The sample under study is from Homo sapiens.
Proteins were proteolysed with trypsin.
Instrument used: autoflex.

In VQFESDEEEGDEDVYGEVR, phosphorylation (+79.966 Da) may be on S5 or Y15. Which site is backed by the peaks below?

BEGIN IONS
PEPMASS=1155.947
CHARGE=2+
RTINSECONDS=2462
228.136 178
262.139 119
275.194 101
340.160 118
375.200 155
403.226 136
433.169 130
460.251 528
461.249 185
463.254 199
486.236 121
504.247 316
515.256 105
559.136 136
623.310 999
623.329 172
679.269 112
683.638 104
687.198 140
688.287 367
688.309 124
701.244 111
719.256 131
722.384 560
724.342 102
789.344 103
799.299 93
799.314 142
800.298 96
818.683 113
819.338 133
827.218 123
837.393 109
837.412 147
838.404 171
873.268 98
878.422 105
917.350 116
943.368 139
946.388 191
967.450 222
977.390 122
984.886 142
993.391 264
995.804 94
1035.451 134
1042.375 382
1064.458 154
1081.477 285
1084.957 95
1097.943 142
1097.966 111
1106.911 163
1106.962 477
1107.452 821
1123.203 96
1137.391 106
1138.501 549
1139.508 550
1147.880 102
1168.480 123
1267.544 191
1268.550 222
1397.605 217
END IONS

y(5) at 623.310, y(6) at 722.384 and y(10) at 1138.501 can be matched with the modification on S5, but not with it on Y15. The modification is placed on S5, which gives VQFES(+79.97)DEEEGDEDVYGEVR.

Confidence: 0.99
Peak annotations:
403.226 y(3)
460.251 y(4)
623.310 y(5)
722.384 y(6)
837.412 y(7)
1081.477 y(9)
1138.501 y(10)
1267.544 y(11)
1042.375 y(17)++
228.136 b(2)
375.200 b(3)
504.247 b(4)
1064.458 y(9)-NH3
993.391 y(17)-H3PO4++
486.236 b(4)-H2O
688.287 b(6)-H3PO4
946.388 b(8)-H3PO4
1106.962 prec-H3PO4++
1139.508 y(10) isotope
1268.550 y(11) isotope